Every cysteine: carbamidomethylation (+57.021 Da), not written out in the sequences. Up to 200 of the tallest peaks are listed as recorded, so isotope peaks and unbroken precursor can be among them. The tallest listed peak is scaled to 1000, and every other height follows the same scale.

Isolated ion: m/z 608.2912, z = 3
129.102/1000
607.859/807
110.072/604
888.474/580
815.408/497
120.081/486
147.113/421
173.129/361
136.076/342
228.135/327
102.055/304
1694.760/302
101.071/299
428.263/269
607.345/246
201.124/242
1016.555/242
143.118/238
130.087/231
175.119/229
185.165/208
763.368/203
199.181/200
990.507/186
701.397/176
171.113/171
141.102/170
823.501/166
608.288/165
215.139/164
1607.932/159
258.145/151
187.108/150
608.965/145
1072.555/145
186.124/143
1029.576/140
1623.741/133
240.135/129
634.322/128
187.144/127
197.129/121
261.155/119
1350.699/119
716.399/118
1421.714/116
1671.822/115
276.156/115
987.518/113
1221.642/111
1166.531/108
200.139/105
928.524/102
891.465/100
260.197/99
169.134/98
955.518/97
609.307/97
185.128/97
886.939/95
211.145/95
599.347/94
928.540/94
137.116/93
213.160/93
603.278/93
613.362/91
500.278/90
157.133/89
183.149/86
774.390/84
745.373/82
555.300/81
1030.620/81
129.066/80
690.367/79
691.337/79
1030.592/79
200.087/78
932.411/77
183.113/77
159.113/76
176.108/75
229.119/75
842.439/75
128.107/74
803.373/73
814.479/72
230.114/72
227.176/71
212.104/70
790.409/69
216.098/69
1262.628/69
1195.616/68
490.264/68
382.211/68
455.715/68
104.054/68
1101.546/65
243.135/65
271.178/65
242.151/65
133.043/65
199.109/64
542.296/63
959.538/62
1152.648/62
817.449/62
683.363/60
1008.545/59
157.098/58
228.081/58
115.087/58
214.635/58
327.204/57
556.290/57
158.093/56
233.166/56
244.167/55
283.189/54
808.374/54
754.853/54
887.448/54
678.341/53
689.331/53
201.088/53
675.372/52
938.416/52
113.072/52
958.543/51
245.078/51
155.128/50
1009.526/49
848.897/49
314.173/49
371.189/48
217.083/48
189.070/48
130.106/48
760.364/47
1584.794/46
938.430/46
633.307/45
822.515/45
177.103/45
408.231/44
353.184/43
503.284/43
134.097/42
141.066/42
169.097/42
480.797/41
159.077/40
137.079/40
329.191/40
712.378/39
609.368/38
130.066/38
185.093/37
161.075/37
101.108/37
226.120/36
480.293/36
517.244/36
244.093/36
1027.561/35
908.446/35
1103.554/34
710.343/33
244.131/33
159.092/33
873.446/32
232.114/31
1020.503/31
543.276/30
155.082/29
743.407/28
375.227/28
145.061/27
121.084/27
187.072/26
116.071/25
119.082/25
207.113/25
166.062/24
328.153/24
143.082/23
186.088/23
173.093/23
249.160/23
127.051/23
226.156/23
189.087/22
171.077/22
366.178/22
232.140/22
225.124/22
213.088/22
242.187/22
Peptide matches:
- KADMDELEKEMGAVEK (near certain, 99%)
Molecular formula: C75H127N19O29S2; Error: +1.6 ppm; Bond coverage: 13 of 15; From protein: Structural maintenance of chromosomes protein (SMC1, Q8AWB7); Residues: 330-345; Species: Gallus gallus; Neutral mass: 1821.852 Da
Peak identities:
  147.11 y_1 +K
  276.16 y_2 +E
  375.23 y_3 +V
  503.28 y_5 +GA
  634.32 y_6 +M
  763.37 y_7 +E
  891.47 y_8 +K
  1020.50 y_9 +E
  1262.63 y_11 +EL
  689.33 y_12++ +D
  754.85 y_13++ +M
  1623.74 y_14 +D
  1694.76 y_15 +A
  200.14 b_2 +KA
  803.37 b_7
  932.41 b_8 +E
  129.10 y_1-H2O
  130.09 y_1-NH3
  258.15 y_2-H2O
  243.14 y_5-H2O++
  873.45 y_8-H2O
  183.11 b_2-NH3
  101.11 a_1
  608.29 prec+++
  102.06 immonium E
  104.05 immonium M
  130.11 y_1-H2O M+1

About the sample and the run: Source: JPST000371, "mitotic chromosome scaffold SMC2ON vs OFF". The sample under study is from Gallus gallus. Mitotic chromosome scaffolds isolated from SILAC-labelled cells with SMC2 on or off, mixed, digested and analysed by LC-MS/MS with HCD on an LTQ Orbitrap Velos. Sample conditions: material: mitotic chromosome scaffold; silac mix: SMC2 on versus SMC2 off. Enzyme: trypsin. Instrument used: LTQ Orbitrap Velos.